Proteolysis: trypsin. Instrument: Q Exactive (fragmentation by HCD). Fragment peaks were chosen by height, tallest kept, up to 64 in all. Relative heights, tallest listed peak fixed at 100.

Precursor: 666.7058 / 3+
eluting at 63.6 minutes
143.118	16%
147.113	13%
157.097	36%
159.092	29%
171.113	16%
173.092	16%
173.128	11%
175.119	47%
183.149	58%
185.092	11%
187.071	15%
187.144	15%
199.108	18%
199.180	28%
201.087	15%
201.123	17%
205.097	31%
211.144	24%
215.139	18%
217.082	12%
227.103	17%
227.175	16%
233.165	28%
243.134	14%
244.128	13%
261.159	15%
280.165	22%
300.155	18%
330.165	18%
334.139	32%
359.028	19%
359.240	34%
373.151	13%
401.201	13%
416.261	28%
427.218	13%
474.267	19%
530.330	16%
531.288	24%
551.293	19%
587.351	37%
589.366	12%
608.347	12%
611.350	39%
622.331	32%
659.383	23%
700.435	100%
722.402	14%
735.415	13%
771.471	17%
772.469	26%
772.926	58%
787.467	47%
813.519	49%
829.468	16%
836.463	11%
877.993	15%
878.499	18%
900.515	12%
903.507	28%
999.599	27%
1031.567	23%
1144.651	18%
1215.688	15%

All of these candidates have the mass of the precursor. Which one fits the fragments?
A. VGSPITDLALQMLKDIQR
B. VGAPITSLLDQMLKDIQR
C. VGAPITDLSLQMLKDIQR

A

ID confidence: high, 99%
Ions assigned:
y(13)²⁺: 772.926
y(1): 175.119
b(2): 157.097
y(3): 416.261
y(7): 903.507
y(6): 772.469
y(4): 531.288
y(5): 659.383
y(8): 1031.567
int. DLA: 300.155
y(9): 1144.651
y(15)²⁺ isotope: 878.499
int. ITD: 330.165
y(14)²⁺: 829.468
y(10): 1215.688
y(15)²⁺: 877.993
y(12)²⁺: 722.402
b(3): 244.128
int. TDLA: 401.201
int. PITD: 427.218
y(10)²⁺: 608.347
Looks chimeric with: AFYDHWATGLTLAVNYR/3 at m/z 666.67, with y(4) 551.293, y(5) 622.331, y(6) 735.415, y(7) 836.463